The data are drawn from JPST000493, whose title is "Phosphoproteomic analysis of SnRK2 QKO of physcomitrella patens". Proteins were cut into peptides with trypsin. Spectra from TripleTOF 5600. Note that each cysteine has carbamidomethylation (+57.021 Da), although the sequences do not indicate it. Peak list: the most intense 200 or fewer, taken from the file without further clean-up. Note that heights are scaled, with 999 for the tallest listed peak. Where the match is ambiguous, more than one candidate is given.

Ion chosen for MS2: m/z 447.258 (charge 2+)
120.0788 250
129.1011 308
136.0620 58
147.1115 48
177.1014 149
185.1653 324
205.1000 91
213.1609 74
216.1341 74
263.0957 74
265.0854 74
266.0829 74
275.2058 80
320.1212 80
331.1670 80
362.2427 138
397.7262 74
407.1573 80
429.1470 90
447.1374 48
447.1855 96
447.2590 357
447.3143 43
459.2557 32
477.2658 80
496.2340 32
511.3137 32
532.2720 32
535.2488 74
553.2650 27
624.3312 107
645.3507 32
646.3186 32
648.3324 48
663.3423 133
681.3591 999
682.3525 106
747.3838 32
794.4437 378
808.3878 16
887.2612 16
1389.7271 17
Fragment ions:
y_1	147.1115
y_2	275.2058
y_3	362.2427
y_4	477.2658
y_5	624.3312
y_6	681.3591
y_7	794.4437
y_7++	397.7262
b_2	213.1609
b_5	532.2720
y_1-H2O	129.1011
y_4-H2O	459.2557
y_6-H2O	663.3423
a_2	185.1653
prec++	447.2590
int SK	216.1341
int GFDS	407.1573
F immonium	120.0788
Best match: VLGFDSKK - 99%
Molecular formula: C41H68N10O12; Matched intensity: 72%; Bond coverage: 7 of 7; Measured neutral mass: 892.501 Da